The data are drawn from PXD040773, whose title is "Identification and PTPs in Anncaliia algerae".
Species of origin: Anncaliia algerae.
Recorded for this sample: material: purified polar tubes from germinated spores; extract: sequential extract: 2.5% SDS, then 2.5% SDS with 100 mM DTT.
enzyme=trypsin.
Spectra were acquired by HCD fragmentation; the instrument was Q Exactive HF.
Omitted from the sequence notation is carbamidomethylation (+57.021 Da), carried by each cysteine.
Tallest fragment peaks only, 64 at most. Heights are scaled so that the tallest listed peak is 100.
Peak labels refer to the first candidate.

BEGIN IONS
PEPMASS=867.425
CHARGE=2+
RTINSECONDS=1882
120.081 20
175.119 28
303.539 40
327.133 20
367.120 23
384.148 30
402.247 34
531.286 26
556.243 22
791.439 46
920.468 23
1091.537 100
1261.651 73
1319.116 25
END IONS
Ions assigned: [(175.119, "y1"), (402.247, "y3"), (531.286, "y4"), (791.439, "y6"), (920.468, "y7"), (1091.537, "y9"), (1261.651, "y11"), (327.133, "b4-H2O"), (384.148, "b5-H2O"), (120.081, "immonium F")]
Ranked matches:
- GASEGAGLGNEFLENIR | 0.90
Mods: none
Molecular formula: C73H116N22O27
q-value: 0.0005
Neutral mass: 1732.835 Da
Order not shown by the fragments: G1-A6, G7-L8, G9-N10, F12-L13, N15-I16